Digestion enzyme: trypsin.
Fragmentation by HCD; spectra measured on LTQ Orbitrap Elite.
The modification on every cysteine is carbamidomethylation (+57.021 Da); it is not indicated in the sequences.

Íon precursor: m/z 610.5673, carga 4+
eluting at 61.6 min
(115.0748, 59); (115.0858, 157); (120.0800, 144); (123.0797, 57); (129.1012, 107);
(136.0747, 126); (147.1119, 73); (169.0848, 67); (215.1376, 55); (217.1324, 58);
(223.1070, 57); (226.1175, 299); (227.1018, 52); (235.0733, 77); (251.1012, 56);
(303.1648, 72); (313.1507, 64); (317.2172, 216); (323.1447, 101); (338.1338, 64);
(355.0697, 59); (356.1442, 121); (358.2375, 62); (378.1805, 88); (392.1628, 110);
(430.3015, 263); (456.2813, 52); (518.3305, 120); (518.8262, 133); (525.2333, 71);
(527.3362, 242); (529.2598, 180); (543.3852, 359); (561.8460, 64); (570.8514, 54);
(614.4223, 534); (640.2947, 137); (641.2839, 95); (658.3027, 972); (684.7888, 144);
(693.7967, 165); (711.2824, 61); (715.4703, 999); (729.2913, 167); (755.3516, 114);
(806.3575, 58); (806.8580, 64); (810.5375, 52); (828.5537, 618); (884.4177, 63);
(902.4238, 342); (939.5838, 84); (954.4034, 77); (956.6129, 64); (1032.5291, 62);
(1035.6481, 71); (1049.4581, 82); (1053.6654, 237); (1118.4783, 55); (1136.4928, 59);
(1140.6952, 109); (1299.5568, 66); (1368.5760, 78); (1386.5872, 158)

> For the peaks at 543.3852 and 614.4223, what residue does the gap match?
Peak-to-peak difference 71.0371; matches alanine (A), residue mass 71.0371.

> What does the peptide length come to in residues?
Length: 22 residues.

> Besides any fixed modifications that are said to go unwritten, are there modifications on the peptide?
Yes. On the peptide: oxidation on M9.

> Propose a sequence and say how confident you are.
KSSPEEPFM[Oxidation]SYSPQLTAIIGLK
Confidence: 0.99

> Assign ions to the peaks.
{"147.1119": "y1", "317.2172": "y3", "430.3015": "y4", "543.3852": "y5", "614.4223": "y6", "715.4703": "y7", "358.2375": "y7^2+", "828.5537": "y8", "956.6129": "y9", "1053.6654": "y10", "527.3362": "y10^2+", "1140.6952": "y11", "570.8514": "y11^2+", "303.1648": "b3", "529.2598": "b5", "658.3027": "b6", "755.3516": "b7", "378.1805": "b7^2+", "902.4238": "b8", "1049.4581": "b9", "525.2333": "b9^2+", "1136.4928": "b10", "1299.5568": "b11", "1386.5872": "b12", "693.7967": "b12^2+", "806.3575": "b14^2+", "129.1012": "y1-H2O", "810.5375": "y8-H2O", "939.5838": "y9-NH3", "1035.6481": "y10-H2O", "518.3305": "y10-H2O^2+", "518.8262": "y10-NH3^2+", "561.8460": "y11-H2O^2+", "640.2947": "b6-H2O", "884.4177": "b8-H2O", "1118.4783": "b10-H2O", "1368.5760": "b12-H2O", "684.7888": "b12-H2O^2+", "215.1376": "int(LT)", "223.1070": "int(SY-CO)", "226.1175": "int(PQ)", "227.1018": "int(PE)", "235.0733": "int(M[Oxidation]S)", "251.1012": "int(SY)", "313.1507": "int(SPQ)", "338.1338": "int(SYS)", "356.1442": "int(PEE)", "392.1628": "int(PFM[Oxidation])", "729.2913": "int(PFM[Oxidation]SYS)", "120.0800": "imm F", "136.0747": "imm Y", "806.8580": "b14^2+ M+1"}

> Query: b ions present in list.
b3, b5, b6, b7, b8, b9, b10, b11, b12 and b14.

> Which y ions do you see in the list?
y1, y3, y4, y5, y6, y7, y8, y9, y10 and y11.